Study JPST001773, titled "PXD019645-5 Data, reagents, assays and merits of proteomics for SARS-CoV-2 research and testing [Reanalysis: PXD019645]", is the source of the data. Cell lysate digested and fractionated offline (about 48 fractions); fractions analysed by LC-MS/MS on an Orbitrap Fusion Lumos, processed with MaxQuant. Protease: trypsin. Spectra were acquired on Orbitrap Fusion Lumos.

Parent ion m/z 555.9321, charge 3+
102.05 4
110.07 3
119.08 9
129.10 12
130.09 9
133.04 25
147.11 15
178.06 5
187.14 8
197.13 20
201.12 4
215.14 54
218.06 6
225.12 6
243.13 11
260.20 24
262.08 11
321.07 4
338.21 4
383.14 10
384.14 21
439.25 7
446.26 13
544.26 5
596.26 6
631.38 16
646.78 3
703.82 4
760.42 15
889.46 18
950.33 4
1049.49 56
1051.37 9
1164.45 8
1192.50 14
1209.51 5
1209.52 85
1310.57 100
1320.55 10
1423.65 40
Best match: ELLTC[Carbamidomethyl]C[Carbamidomethyl]EEGKGEIK (confidence 70%) or ELLTC[Carbamidomethyl]C[Carbamidomethyl]EEGKGELK (confidence 30%)
These differ only by I and L, which have the same mass.
Peak annotations under the best match:
  102.05 a1
  129.10 y1-H2O
  130.09 y1-NH3
  133.04 immonium C(cam)
  147.11 y1
  215.14 a2
  225.12 b2-H2O
  243.13 b2
  260.20 y2
  262.08 int TC[Carbamidomethyl]
  321.07 int C[Carbamidomethyl]C[Carbamidomethyl]
  338.21 b3-H2O
  439.25 b4-H2O
  446.26 y4
  596.26 y10-H2O++
  631.38 y6
  646.78 y11-H2O++
  703.82 y12-NH3++
  760.42 y7
  889.46 y8
  1049.49 y9
  1192.50 y10-NH3
  1209.52 y10
  1310.57 y11
  1423.65 y12